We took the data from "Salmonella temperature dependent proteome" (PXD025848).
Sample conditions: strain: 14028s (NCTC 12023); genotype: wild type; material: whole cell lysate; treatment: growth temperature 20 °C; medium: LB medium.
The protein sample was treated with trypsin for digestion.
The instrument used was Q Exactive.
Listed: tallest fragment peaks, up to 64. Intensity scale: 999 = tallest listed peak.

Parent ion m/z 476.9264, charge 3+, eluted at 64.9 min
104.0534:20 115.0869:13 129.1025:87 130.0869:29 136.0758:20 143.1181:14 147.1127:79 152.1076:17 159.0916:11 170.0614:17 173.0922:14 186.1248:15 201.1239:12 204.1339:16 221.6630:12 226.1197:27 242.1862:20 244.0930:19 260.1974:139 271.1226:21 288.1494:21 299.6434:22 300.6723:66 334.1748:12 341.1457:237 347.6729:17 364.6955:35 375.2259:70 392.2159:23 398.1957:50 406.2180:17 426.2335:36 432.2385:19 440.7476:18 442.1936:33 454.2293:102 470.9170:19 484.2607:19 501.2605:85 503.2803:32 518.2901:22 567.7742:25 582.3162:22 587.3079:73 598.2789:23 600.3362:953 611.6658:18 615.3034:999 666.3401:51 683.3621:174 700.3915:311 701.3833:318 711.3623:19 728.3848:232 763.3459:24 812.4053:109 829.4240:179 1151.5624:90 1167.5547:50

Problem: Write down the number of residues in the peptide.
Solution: The peptide has 12 residues.

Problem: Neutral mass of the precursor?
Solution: 1427.757 Da. Working: subtract the proton mass 1.00728 from the m/z, then multiply by 3.

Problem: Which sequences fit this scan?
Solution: {"MRVNNLTPQDLK": "near certain, 99%"}

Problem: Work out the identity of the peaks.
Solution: {"imm(M)": 104.0534, "y1-H2O": 129.1025, "y1-NH3": 130.0869, "y1": 147.1127, "PQ internal": 226.1197, "y2-H2O": 242.1862, "QD internal": 244.0930, "y2": 260.1974, "b2-NH3": 271.1226, "b2": 288.1494, "b5-NH3 2+": 299.6434, "y5 2+": 300.6723, "PQD internal": 341.1457, "b6 2+": 364.6955, "y3": 375.2259, "b7-H2O 2+": 406.2180, "NLTP internal": 426.2335, "TPQD internal": 442.1936, "PQDL internal": 454.2293, "RVNN internal": 484.2607, "b4": 501.2605, "y4": 503.2803, "a5": 587.3079, "b5-NH3": 598.2789, "y5": 600.3362, "b5": 615.3034, "a6": 700.3915, "y6": 701.3833, "b6-NH3": 711.3623, "b6": 728.3848, "b7-NH3": 812.4053, "b10-H2O": 1151.5624}

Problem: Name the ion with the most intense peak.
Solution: m/z 615.3034 is assigned as b5, that is, the first 5 residues (MRVNN), charge 1+.

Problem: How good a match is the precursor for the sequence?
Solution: The error is +1.3 ppm relative to the theoretical m/z of 476.9258.

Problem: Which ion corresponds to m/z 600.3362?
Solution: m/z 600.3362 is y5: the last 5 residues (PQDLK), charge 1+.